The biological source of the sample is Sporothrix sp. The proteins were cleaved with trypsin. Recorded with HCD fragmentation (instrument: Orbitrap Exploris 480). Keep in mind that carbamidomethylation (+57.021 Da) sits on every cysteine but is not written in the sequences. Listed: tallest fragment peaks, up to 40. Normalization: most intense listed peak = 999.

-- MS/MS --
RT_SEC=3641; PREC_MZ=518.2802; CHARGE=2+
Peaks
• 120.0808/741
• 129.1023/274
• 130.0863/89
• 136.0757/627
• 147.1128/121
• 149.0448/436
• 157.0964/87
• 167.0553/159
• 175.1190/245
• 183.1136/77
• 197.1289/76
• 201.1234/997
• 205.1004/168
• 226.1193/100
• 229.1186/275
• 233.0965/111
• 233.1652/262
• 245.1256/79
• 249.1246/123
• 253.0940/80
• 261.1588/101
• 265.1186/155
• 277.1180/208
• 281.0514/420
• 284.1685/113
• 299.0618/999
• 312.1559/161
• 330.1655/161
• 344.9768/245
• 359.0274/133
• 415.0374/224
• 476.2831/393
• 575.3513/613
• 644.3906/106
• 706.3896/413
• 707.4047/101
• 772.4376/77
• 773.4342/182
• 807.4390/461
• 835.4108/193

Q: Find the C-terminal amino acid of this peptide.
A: Arginine [R].

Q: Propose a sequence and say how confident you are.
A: DLTMVTLSR (99%)

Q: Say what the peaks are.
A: 175.1190: y(1) | 476.2831: y(4) | 575.3513: y(5) | 706.3896: y(6) | 807.4390: y(7) | 229.1186: b(2) | 330.1655: b(3) | 245.1256: y(2)-17 | 312.1559: b(3)-18 | 201.1234: a(2)

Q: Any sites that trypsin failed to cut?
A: Missed cleavages: none.

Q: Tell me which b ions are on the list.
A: b2 and b3.

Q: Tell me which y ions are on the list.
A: y1, y4, y5, y6 and y7.

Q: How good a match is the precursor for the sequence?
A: theoretical_mz=518.2788; error=+2.7 ppm.